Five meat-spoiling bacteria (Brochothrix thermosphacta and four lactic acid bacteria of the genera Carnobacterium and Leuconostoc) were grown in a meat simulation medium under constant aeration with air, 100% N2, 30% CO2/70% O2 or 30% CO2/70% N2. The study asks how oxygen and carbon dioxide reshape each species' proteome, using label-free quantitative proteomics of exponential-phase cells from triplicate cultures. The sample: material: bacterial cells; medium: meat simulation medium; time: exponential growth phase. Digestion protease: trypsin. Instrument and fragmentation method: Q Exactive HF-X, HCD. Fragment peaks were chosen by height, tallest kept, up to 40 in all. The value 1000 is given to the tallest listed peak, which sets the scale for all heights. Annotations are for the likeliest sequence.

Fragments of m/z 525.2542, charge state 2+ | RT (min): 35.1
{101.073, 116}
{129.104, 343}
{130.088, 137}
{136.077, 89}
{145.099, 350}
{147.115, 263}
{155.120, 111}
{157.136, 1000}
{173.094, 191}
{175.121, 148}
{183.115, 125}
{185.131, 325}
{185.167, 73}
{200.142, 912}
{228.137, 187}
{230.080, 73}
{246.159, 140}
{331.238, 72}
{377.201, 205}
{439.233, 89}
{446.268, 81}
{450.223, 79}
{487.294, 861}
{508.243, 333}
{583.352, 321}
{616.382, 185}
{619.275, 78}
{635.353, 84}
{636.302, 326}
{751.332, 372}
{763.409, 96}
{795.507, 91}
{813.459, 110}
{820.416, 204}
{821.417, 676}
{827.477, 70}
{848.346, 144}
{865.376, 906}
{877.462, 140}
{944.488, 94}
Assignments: y(1) at 175.121, y(2) at 246.159, y(3) at 377.201, y(4) at 508.243, y(5) at 636.302, y(6) at 751.332, y(7) at 865.376, b(2) at 185.131, y(5)-NH3 at 619.275, y(7)-NH3 at 848.346, a(2) at 157.136, immonium Q at 101.073
Top hit: ALNDQMMAR
Probability: 99%
Also possible: none close
Elemental formula: C41H72N14O14S2
Calculated mass: 1048.4794 Da
Bonds covered: 7 of 8
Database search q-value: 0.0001
Observed mass: 1048.494 Da
Order not fixed by the main ion series: A1-L2